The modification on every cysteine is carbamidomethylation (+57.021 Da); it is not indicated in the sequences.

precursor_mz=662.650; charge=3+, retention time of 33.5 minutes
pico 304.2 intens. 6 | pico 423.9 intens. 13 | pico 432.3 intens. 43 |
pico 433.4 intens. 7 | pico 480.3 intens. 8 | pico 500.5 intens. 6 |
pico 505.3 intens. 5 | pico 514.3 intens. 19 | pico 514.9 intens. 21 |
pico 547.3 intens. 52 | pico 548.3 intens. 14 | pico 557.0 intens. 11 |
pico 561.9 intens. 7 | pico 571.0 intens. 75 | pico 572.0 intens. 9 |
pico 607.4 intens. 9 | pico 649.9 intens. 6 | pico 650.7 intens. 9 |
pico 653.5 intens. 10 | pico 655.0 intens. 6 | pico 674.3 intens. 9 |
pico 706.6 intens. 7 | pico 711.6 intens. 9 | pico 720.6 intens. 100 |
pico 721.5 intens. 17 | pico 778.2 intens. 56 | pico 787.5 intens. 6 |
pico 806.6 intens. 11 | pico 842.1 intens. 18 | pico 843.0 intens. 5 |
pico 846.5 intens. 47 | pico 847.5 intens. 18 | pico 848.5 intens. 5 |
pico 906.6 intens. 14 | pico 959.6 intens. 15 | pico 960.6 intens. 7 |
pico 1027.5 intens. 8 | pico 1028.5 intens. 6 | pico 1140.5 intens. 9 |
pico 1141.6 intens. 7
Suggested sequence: AHDEGFEQILWLDGAER
Match confidence: fairly high, 90%
Other possibilities: none found
Matched intensity: 82%
Observed mass: 1984.928 Da
Residues whose order the peaks leave open: A1-I9, W11-L12
Peaks accounted for: 720.6 b12^2; 571.0 b10^2; 778.2 b13^2; 547.3 y5; 846.5 y7; 432.3 y4; 514.3 b9^2; 842.1 b15^2; 847.5 y7 isotope; 959.6 y8; 548.3 y5 isotope; 906.6 b16^2; 423.9 y7^2; 806.6 b14^2; 711.6 b12-18^2; 1140.5 b10; 480.3 y8^2; 1027.5 b9; 960.6 y8 isotope; 561.9 b10-18^2; 1141.6 b10 isotope; 433.4 y4 isotope; 304.2 y2; 655.0 b11-18^2; 1028.5 b9 isotope; 505.3 b9-18^2

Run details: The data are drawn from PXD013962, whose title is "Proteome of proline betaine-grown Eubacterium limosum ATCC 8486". Sample from Eubacterium limosum. Sample details: strain: ATCC 8486; material: cells; medium: defined medium with 50 mM proline betaine; treatment: growth substrate proline betaine. enzyme=trypsin. Instrument | Orbitrap Fusion. MS2 resolution: low (0.5 m/z tolerance).